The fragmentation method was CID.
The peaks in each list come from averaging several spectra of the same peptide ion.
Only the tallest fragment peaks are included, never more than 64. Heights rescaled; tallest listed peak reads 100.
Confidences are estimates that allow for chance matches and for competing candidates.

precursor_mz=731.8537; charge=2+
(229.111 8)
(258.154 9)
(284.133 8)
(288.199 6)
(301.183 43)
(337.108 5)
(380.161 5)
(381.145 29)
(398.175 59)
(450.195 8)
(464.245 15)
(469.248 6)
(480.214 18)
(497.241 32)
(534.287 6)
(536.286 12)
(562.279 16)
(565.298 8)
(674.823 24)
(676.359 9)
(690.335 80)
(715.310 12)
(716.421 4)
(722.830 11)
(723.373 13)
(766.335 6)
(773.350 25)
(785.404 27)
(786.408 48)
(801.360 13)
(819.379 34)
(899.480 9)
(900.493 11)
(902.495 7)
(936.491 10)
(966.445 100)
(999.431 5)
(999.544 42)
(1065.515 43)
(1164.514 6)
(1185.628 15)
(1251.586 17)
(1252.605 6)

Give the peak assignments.
301.18	y3+
464.25	y4+
690.34	y6+
819.38	y7+
966.45	y8+
1065.52	y9+
1251.59	y10+
674.82	y11++
398.18	b3+
497.24	b4+
773.35	b6+
999.43	b8+
801.36	y7-H2O+
380.16	b3-H2O+
381.15	b3-NH3+
480.21	b4-NH3+
469.25	a4+
722.83	p-H2O++
284.13	int PW
1252.61	y10+ iso1

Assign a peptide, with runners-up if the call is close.
1) NPWVFEPEYPGK (prob. 99%)

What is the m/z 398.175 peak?
Peak at m/z 398.175, assigned b3+: the first 3 residues (NPW), charge 1+.

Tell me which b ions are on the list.
b3, b4, b6 and b8.